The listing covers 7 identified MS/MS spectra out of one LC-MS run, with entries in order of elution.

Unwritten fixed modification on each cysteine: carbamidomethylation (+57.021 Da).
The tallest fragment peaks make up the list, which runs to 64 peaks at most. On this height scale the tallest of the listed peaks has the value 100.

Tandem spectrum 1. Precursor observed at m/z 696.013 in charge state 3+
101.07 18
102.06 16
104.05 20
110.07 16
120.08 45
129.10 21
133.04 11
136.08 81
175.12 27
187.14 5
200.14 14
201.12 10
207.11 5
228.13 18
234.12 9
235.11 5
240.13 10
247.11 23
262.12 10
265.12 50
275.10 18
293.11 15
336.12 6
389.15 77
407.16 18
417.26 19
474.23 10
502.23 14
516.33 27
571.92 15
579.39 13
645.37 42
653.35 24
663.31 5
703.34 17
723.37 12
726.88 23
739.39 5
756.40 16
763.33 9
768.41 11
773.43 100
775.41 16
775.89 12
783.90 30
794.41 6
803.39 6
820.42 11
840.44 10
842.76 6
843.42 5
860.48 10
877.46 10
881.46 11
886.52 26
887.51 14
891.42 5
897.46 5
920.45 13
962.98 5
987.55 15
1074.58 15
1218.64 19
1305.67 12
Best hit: EYNLNFSGSSTIQEVKRN - very strong, 99%
Mods: none; Residues the ladder does not order: E1-Y2, G8-S9, K16-N18
Fragment matches:
417.26 → y3
516.33 → y4
645.37 → y5
773.43 → y6
886.52 → y7
987.55 → y8
1074.58 → y9
1218.64 → y11
1305.67 → y12
653.35 → y12^2
726.88 → y13^2
783.90 → y14^2
840.44 → y15^2
897.46 → y16^2
293.11 → b2
407.16 → b3
756.40 → y6-NH3
275.10 → b2-H2O
389.15 → b3-H2O
502.23 → b4-H2O
763.33 → b6-H2O
102.06 → a1
265.12 → a2
200.14 → NL-CO internal
207.11 → FS-CO internal
228.13 → NL internal
234.12 → NF-CO internal
235.11 → FS internal
262.12 → NF internal
101.07 → imm(Q)
120.08 → imm(F)
136.08 → imm(Y)

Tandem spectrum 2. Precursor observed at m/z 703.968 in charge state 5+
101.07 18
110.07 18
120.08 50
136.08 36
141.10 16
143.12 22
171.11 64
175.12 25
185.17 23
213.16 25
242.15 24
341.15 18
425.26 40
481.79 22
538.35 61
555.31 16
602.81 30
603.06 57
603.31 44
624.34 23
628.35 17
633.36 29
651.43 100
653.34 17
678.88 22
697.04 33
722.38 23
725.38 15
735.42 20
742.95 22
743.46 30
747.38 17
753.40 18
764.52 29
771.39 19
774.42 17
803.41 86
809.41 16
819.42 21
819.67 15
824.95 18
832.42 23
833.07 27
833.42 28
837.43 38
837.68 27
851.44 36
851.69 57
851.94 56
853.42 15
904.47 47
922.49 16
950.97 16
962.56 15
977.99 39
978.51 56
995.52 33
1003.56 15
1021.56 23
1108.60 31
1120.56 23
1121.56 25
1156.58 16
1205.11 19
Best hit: LGATIEHISVSPAGDLFCTSHSDNKIIIIHRN - strong, 90%
Mods: only the fixed ones; Residues the ladder does not order: L1-G2, T4-H7, I8-S9, P12-A13, G14-L16, C18-N32
Fragment matches:
904.47 → y15^2
603.31 → y15^3
977.99 → y16^2
1120.56 → y19^2
747.38 → y19^3
803.41 → y21^3
832.42 → y22^3
171.11 → b2
242.15 → b3
722.38 → b7
922.49 → b9
1108.60 → b11
1003.56 → b10-H2O
143.12 → a2
341.15 → PAGD internal
110.07 → imm(H)
120.08 → imm(F)

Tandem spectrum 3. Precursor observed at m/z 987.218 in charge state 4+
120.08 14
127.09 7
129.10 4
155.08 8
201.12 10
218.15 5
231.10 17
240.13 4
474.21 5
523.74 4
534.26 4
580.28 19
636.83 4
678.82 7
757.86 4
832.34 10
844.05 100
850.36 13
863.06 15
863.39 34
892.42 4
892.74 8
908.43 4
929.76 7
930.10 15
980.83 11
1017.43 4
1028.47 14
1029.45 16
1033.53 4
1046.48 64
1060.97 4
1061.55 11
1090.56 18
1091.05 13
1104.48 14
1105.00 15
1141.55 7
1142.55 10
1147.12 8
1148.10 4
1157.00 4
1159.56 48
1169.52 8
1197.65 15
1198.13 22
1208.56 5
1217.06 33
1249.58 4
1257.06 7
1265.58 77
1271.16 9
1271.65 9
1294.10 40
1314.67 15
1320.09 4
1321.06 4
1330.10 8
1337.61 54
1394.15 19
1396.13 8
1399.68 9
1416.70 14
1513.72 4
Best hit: LSFGEDNSPVILSGPPQSFSEEDSFKKCSSEVEAKN - strong, 90%
Mods: only the fixed ones; Residues the ladder does not order: L1-S2, F3-E5, D6-S8, P9-V10, P16-Q17, F19-C28, S29-N36
Fragment matches:
863.39 → y8
1060.97 → y18^2
1104.48 → y19^2
1217.06 → y21^2
1265.58 → y22^2
844.05 → y22^3
1294.10 → y23^2
863.06 → y23^3
1337.61 → y24^2
1394.15 → y25^2
929.76 → y25^3
201.12 → b2
534.26 → b5
850.36 → b8
1046.48 → b10
1159.56 → b11
1416.70 → b14
1513.72 → b15
1028.47 → b28^3
1257.06 → y22-NH3^2
832.34 → b8-H2O
1029.45 → b10-NH3
1141.55 → b11-H2O
1142.55 → b11-NH3
1399.68 → b14-NH3
127.09 → GP-CO internal
155.08 → GP internal
120.08 → imm(F)
930.10 → y25^3 M+1

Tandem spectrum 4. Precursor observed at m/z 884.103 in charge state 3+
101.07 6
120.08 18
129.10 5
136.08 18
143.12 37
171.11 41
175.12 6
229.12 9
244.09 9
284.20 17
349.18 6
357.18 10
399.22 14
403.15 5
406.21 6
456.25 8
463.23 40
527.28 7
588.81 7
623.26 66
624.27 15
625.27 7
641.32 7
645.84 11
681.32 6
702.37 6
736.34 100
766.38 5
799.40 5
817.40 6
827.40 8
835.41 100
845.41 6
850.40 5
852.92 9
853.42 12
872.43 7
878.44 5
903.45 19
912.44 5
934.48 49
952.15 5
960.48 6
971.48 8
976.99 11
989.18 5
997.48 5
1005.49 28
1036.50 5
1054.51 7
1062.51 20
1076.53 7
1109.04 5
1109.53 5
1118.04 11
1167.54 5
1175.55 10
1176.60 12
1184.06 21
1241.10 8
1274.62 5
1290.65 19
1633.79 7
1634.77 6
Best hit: GLLDQNGFTADDIN(deam)KVVLCGGSSRI - strong, 85%; or other - very weak, 15%
Mods: deamidation on N14; Residues the ladder does not order: G1-L2, N14-L18, C19-I25
Fragment matches:
736.34 → y7
1290.65 → y12
645.84 → y12^2
702.37 → y13^2
1633.79 → y15
817.40 → y15^2
852.92 → y16^2
903.45 → y17^2
976.99 → y18^2
1005.49 → y19^2
1062.51 → y20^2
1184.06 → y22^2
171.11 → b2
284.20 → b3
399.22 → b4
527.28 → b5
641.32 → b6
845.41 → b8
1118.04 → y21-NH3^2
1175.55 → y22-NH3^2
681.32 → b7-NH3
827.40 → b8-H2O
143.12 → a2
878.44 → precursor-NH3^3
229.12 → LD internal
101.07 → imm(Q)
120.08 → imm(F)
853.42 → y16^2 M+1

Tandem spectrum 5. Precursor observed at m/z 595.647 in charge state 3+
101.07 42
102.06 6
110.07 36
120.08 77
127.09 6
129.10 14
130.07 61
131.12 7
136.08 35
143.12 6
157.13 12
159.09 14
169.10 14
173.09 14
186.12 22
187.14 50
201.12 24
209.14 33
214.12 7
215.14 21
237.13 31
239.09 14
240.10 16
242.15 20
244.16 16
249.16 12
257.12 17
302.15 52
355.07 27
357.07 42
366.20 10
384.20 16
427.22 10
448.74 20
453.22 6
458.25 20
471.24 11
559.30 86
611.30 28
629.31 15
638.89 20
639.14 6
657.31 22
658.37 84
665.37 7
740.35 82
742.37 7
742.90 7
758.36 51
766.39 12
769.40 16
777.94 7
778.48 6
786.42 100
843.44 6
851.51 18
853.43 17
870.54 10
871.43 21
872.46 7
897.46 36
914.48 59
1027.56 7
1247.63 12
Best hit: HVFSWTLQQVTRPW - very strong, 99%
Mods: none; Residues the ladder does not order: H1-V2, W5-T6, P13-W14
Fragment matches:
302.15 → y2
458.25 → y3
559.30 → y4
658.37 → y5
786.42 → y6
914.48 → y7
1027.56 → y8
237.13 → b2
384.20 → b3
471.24 → b4
758.36 → b6
769.40 → y6-NH3
897.46 → y7-NH3
448.74 → y7-H2O^2
766.39 → y12-NH3^2
366.20 → b3-H2O
453.22 → b4-H2O
740.35 → b6-H2O
853.43 → b7-H2O
427.22 → b7-H2O^2
209.14 → a2
187.14 → TL-CO internal
201.12 → VT internal
215.14 → TL internal
242.15 → LQ internal
257.12 → QQ internal
101.07 → imm(Q)
110.07 → imm(H)
120.08 → imm(F)
159.09 → imm(W)

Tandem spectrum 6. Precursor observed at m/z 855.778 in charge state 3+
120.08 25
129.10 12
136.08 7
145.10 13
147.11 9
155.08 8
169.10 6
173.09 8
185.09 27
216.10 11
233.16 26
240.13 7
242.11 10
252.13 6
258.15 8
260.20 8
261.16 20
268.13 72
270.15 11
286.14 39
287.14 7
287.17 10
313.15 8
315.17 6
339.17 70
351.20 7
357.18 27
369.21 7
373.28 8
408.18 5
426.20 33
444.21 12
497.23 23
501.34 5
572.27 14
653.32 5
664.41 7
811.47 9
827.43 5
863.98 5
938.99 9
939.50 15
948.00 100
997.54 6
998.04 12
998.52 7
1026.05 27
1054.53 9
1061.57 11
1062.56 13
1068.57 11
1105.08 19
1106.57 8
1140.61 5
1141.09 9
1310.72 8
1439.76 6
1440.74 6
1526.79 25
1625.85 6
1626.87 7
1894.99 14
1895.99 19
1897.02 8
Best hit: (ac)-AATASAGVPATVSEKQEFYQLLKN - very strong, 99%
Mods: acetylation on the N-terminus; Residues the ladder does not order: A1-A2, P9-T11, K15-L22, K23-N24
Fragment matches:
261.16 → y2
1310.72 → y10
1439.76 → y11
1526.79 → y12
1625.85 → y13
1894.99 → y16
948.00 → y16^2
997.54 → y17^2
1026.05 → y18^2
1061.57 → y19^2
1105.08 → y20^2
1140.61 → y21^2
185.09 → b2
286.14 → b3
357.18 → b4
444.21 → b5
572.27 → b7
938.99 → y16-H2O^2
939.50 → y16-NH3^2
268.13 → b3-H2O
339.17 → b4-H2O
426.20 → b5-H2O
497.23 → b6-H2O
653.32 → b8-H2O
258.15 → a3
145.10 → AT-CO internal
155.08 → AT-H2O internal
169.10 → PA internal
173.09 → AT internal
216.10 → SAG internal
252.13 → PAT-H2O internal
270.15 → PAT internal
315.17 → SAGV internal
369.21 → VPAT internal
120.08 → imm(F)
136.08 → imm(Y)
998.04 → y17^2 M+1
1895.99 → y16 M+1

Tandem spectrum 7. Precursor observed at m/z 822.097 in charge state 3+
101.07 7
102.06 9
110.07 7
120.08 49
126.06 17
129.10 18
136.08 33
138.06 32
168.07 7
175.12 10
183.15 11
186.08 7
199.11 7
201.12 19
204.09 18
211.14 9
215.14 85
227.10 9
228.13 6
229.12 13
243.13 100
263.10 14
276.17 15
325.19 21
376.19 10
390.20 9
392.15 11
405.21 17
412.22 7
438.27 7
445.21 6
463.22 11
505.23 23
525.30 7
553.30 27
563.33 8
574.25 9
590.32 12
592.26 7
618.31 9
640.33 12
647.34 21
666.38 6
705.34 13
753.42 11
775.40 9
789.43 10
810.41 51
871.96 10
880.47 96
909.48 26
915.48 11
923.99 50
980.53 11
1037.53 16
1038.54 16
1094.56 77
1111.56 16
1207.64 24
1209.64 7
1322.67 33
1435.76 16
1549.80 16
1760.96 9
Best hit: LEFDLSPLNLDIGQ(deam)VYKETRL - strong, 90%
Mods: deamidation on Q14; Residues the ladder does not order: L1-E2, P7-L8, G13-E18, T19-L21
Fragment matches:
1094.56 → y9
1207.64 → y10
1322.67 → y11
1435.76 → y12
1549.80 → y13
775.40 → y13^2
880.47 → y15^2
923.99 → y16^2
980.53 → y17^2
1111.56 → y19^2
243.13 → b2
390.20 → b3
505.23 → b4
618.31 → b5
705.34 → b6
915.48 → b8
1038.54 → b18^2
871.96 → y15-NH3^2
215.14 → a2
183.15 → PL-CO internal
201.12 → LS internal
211.14 → PL internal
228.13 → LN internal
229.12 → DL internal
263.10 → FD internal
325.19 → PLN internal
412.22 → SPLN internal
438.27 → PLNL internal
553.30 → PLNLD internal
666.38 → PLNLDI internal
102.06 → imm(E)
120.08 → imm(F)
136.08 → imm(Y)

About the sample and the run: Sample: Homo sapiens. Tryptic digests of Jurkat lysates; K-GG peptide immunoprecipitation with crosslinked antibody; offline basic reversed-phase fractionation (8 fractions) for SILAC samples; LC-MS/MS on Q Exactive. Conditions of this sample: strain: Jurkat; extract: K-GG peptide immunoprecipitation; method: SILAC triple labelling (light/medium/heavy), basic reversed-phase fractionation; fraction: basic reversed-phase fraction 5. Fragmentation used: HCD.